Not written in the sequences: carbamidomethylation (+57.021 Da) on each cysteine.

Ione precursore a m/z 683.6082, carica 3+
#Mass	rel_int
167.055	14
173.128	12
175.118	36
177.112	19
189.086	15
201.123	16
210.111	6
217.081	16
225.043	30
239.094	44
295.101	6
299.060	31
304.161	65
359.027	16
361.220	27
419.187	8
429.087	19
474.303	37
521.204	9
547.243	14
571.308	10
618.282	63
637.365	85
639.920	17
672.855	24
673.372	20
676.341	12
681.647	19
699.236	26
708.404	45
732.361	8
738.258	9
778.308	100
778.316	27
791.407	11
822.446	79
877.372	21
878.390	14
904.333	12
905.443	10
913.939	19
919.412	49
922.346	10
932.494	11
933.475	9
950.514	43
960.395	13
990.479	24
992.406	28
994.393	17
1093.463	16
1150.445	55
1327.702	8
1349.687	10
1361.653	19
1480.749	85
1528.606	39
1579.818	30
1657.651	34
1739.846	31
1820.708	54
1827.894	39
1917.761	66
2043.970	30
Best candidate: MPYECGPSLDVCAQDER with a sodium ion in place of a proton (+21.982 Da); the site is not settled
Assignment confidence: 90%
Observed mass: 2047.803 Da
Matched peaks:
m/z 175.12: y(1)+
m/z 304.16: y(2)+
m/z 419.19: y(3)+
m/z 521.20: b(4)+
m/z 547.24: y(4)+
m/z 618.28: y(5)+
m/z 738.26: b(6)+
m/z 778.32: y(6)+
m/z 877.37: y(7)+
m/z 904.33: b(8)-H2O+
m/z 922.35: b(8)+
m/z 1528.61: y(13)+
m/z 1657.65: y(14)+
m/z 1820.71: y(15)+
m/z 1917.76: y(16)+

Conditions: Species sampled: Homo sapiens. Peptides were produced with trypsin as the protease. Acquisition instrument: Q Exactive.